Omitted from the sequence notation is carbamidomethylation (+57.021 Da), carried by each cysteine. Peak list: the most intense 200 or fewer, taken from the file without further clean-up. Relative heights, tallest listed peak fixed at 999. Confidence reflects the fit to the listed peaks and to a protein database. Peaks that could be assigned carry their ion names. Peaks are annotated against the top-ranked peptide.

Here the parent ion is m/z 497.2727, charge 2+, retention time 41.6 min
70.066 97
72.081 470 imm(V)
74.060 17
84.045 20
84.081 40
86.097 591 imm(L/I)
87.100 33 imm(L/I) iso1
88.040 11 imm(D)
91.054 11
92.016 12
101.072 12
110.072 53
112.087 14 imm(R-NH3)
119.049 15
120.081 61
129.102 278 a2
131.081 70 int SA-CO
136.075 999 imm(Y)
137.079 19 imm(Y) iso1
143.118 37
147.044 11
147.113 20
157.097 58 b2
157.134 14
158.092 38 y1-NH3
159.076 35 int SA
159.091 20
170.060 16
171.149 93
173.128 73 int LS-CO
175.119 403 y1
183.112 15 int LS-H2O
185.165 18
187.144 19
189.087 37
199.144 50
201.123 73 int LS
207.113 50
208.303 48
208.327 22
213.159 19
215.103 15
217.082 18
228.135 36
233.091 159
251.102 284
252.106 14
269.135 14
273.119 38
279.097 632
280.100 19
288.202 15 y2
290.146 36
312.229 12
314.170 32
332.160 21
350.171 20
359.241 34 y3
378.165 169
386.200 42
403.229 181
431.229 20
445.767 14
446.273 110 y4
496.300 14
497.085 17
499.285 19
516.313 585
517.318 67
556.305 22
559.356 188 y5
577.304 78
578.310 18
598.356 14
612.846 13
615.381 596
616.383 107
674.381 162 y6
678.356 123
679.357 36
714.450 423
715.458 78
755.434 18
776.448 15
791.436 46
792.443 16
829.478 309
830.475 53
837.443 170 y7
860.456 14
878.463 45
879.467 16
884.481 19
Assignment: GVYDLSALR (high)
PTMs: none
Theoretical neutral mass: 992.5291 Da
Precursor error: +1.8 ppm
Backbone bonds with an ion: 7 of 8
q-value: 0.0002
Protein's organism: Amycolatopsis mediterranei
Precursor neutral mass: 992.531 Da
Another precursor seems to contribute: YDVVLLDR [z=2] - 279.097 (b2) | 290.146 (y2) | 378.165 (b3) | 403.229 (y3) | 516.313 (y4) | 615.381 (y5) | 714.450 (y6) | 829.478 (y7)

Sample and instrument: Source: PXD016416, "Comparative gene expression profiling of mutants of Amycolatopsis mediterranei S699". The origin of the sample is Amycolatopsis mediterranei S699. Protease: trypsin. The mass spectrometer was Q Exactive.